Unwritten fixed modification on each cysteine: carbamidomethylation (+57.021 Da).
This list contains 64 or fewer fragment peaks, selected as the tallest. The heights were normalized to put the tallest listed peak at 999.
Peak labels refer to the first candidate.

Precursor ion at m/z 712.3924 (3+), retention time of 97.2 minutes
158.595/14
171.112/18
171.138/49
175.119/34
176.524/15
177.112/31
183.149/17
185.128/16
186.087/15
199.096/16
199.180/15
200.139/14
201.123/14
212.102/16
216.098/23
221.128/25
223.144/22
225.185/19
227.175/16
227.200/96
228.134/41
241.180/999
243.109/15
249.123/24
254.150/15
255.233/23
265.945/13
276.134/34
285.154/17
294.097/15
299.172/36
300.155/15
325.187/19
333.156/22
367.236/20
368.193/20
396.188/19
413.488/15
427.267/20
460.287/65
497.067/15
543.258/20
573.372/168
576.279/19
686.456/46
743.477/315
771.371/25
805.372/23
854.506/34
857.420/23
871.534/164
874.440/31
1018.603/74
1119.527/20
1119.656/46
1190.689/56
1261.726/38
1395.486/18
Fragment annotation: -
Likeliest peptide: unidentified

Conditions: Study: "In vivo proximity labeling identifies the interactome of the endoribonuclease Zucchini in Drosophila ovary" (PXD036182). The analysed material came from Drosophila melanogaster. Experimental condition: material: ovary; genotype: transgenic Zucchini-TurboID; treatment: bait: Zucchini-TurboID; extract: streptavidin-enriched biotinylated peptides. Proteins were digested with trypsin. The instrument in this experiment was Orbitrap Eclipse; ions were fragmented by HCD.